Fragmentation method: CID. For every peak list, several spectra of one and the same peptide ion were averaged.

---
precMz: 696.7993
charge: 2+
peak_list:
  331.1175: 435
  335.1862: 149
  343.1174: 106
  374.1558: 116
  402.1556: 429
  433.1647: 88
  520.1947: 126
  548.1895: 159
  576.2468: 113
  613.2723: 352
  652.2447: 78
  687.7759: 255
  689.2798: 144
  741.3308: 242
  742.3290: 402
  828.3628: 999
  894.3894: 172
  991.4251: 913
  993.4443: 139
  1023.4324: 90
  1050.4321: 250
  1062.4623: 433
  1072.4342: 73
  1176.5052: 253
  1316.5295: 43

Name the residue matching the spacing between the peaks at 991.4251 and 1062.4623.
Here the gap is 71.0372, a match for alanine (A) with its residue mass of 71.0371.

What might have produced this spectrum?
SENAYSQDYSTK, 99%

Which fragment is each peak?
335.1862 y3, 613.2723 y5, 741.3308 y6, 828.3628 y7, 991.4251 y8, 1062.4623 y9, 1176.5052 y10, 331.1175 b3, 402.1556 b4, 652.2447 b6, 548.1895 b5-NH3, 374.1558 a4, 687.7759 parent-H2O^2

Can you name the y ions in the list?
y3, y5, y6, y7, y8, y9 and y10.

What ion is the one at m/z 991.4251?
The peak at m/z 991.4251 is assigned to y8, which represents the last 8 residues (YSQDYSTK), charge 1+.

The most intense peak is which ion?
The ion at m/z 828.3628 is y7, corresponding to the last 7 residues (SQDYSTK), charge 1+.